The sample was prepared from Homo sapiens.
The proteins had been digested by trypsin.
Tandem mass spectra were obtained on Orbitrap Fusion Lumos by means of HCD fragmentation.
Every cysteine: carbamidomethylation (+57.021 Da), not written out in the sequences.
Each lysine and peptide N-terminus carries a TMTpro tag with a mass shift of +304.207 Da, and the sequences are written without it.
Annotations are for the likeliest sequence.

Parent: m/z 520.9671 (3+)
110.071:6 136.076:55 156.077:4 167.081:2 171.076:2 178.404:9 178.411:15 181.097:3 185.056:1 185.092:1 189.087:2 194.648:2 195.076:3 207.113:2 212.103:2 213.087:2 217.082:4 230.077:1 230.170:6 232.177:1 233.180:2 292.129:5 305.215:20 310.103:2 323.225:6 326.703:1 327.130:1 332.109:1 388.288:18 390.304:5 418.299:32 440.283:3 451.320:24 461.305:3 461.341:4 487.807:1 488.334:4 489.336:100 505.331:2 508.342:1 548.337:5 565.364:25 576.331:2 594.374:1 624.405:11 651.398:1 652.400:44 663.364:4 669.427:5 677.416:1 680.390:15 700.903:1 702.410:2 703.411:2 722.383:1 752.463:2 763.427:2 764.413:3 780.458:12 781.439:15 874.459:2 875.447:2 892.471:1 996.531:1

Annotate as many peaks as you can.
  451.320 y1 +K
  565.364 y2 +N
  680.390 y3 +D
  781.439 y4 +T
  418.299 b1 +L
  489.336 b2 +A
  652.400 b3 +Y
  780.458 b4 +Q
  996.531 b6 +TD
  548.337 y2-NH3
  663.364 y3-NH3
  764.413 y4-NH3
  892.471 y5-NH3
  763.427 b4-NH3
  390.304 a1
  461.341 a2
  624.405 a3
  752.463 a4
  189.087 TD-CO internal
  217.082 TD internal
  230.077 DN internal
  292.129 YQ internal
  136.076 imm Y
  305.215 tag ion

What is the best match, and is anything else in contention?
1) LAYQTDNK: 0.99